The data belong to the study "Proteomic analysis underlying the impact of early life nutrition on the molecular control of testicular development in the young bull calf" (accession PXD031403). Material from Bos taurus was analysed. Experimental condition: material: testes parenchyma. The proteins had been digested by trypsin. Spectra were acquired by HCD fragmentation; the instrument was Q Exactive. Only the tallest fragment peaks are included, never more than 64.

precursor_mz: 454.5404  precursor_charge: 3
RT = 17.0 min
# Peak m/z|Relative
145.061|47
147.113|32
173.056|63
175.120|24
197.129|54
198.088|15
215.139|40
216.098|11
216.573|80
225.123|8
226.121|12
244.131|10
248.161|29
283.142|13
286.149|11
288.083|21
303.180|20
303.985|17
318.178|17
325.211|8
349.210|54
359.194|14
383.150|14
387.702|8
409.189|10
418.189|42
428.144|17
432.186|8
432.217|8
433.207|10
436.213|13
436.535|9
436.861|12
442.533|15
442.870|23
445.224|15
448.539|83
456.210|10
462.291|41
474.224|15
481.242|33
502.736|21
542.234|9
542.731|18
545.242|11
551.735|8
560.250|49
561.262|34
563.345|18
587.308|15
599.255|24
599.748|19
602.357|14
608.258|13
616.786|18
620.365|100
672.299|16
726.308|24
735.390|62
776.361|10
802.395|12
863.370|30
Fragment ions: 147.11 y1 +K, 318.18 y3 +GN, 481.24 y4 +Y, 445.22 y7++ +RDH, 502.74 y8++ +D, 560.25 y9++ +D, 616.79 y10++ +L, 608.26 b10++, 244.13 y2-NH3, 436.21 y7-H2O++, 551.74 y9-NH3++, 225.12 b2-H2O, 726.31 b6-H2O, 863.37 b7-H2O, 432.19 b7-H2O++, 542.23 b9-H2O++, 599.26 b10-H2O++, 599.75 b10-NH3++, 215.14 a2, 448.54 p-H2O+++
Candidate: ELDDRDHYGNK
Confidence in the match: 0.99
Formula: C56H84N18O22 | Calculated monoisotopic mass: 1360.6008 Da | Mass error: -1.0 ppm | Matched intensity: 31% | Bond coverage: 7 of 10 | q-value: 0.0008 | Protein match: DNA-directed RNA polymerase II subunit RPB2 (POLR2B, A5PJW8) | Location: 381-391 | Protein's organism: Bos taurus | Neutral mass: 1360.599 Da | Stretches of unproven order: R5-H7, G9-N10